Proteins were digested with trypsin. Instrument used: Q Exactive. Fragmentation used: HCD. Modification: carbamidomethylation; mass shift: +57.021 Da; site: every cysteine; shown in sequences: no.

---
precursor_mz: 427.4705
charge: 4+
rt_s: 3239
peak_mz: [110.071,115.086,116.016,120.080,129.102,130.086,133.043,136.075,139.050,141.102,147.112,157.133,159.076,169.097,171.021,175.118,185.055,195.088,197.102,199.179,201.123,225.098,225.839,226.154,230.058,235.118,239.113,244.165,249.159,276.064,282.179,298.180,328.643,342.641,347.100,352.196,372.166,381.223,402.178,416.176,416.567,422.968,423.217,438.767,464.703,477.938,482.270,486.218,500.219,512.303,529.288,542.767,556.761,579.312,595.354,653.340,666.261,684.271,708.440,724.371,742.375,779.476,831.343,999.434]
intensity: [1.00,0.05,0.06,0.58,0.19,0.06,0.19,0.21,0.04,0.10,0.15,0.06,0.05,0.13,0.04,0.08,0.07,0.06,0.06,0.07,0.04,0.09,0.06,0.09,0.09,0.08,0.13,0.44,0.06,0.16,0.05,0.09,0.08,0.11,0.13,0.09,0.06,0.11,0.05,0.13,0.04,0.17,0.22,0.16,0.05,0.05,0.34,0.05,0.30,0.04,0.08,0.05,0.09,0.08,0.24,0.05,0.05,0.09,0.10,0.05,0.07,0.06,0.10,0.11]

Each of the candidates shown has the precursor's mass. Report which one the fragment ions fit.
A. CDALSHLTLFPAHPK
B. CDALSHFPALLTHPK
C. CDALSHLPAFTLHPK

Select B (CDALSHFPALLTHPK). Matched fragment ions of the b and y series: 10 for A, 22 for B and 13 for C.

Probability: 99%
Peak annotations: H immonium at 110.071; F immonium at 120.080; y1-H2O at 129.102; y1-NH3 at 130.086; a1 at 133.043; int PA-CO at 141.102; y1 at 147.112; int PA at 169.097; int SH-CO at 197.102; int LS at 201.123; int SH at 225.098; y2-H2O at 226.154; int HP at 235.118; int TH at 239.113; y2 at 244.165; b2 at 276.064; int PAL at 282.179; y5²⁺ at 298.180; b6²⁺ at 342.641; b3 at 347.100; int LTH at 352.196; int SHF at 372.166; y3 at 381.223; b7²⁺ at 416.176; y11³⁺ at 416.567; parent-H2O⁴⁺ at 422.968; parent-NH3⁴⁺ at 423.217; y8²⁺ at 438.767; b8²⁺ at 464.703; y13³⁺ at 477.938; y4 at 482.270; b9²⁺ at 500.219; y9²⁺ at 512.303; b10²⁺ at 556.761; y5 at 595.354; b6-H2O at 666.261; b6 at 684.271; y6 at 708.440; y7 at 779.476; b7 at 831.343; b9 at 999.434